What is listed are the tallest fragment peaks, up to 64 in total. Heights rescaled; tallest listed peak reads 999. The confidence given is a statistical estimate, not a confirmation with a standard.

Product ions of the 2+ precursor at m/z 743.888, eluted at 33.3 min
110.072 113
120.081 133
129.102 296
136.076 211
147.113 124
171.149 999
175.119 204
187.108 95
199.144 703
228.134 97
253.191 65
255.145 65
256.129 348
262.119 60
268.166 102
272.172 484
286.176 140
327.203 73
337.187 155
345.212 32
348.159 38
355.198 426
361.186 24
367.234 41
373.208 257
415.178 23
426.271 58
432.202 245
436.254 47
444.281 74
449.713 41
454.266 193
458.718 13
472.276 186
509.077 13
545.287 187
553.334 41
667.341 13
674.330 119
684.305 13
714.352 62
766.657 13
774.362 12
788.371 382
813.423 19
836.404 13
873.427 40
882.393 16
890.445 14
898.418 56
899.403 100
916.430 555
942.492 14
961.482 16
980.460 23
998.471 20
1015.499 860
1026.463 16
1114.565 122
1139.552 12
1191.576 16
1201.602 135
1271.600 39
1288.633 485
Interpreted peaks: a2 (171.149); y1 (175.119); internal-VS (187.108); b2 (199.144); internal-VQ (228.134); y2-NH3 (255.145); b3-H2O (268.166); y2 (272.172); b3 (286.176); internal-VVQ (327.203); a4 (345.212); b4-H2O (355.198); b4 (373.208); y3-NH3 (415.178); y3 (432.202); a5 (444.281); y7-H2O^2+ (449.713); b5-H2O (454.266); y7^2+ (458.718); b5 (472.276); y4 (545.287); b6-H2O (553.334); y5 (674.330); y6 (788.371); y7-H2O (898.418); y7-NH3 (899.403); y7 (916.430); b9 (942.492); y8-NH3 (998.471); y8 (1015.499); y9 (1114.565); y10 (1201.602); y11-NH3 (1271.600); y11 (1288.633)
Putative peptide: VVSSVVQNELC[+57.0215]PR
Reliability: almost certain, 99%
Modified residues: carbamidomethylation on C11 | Chemical formula: C62H107N19O21S | Bonds covered: 11 of 12 | Neutral mass: 1485.761 Da | Order taken from the database: none

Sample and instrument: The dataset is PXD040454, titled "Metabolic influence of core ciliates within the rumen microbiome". The sample was obtained from Capra hircus. The peptides come from proteins digested with trypsin. Measured on Q Exactive HF.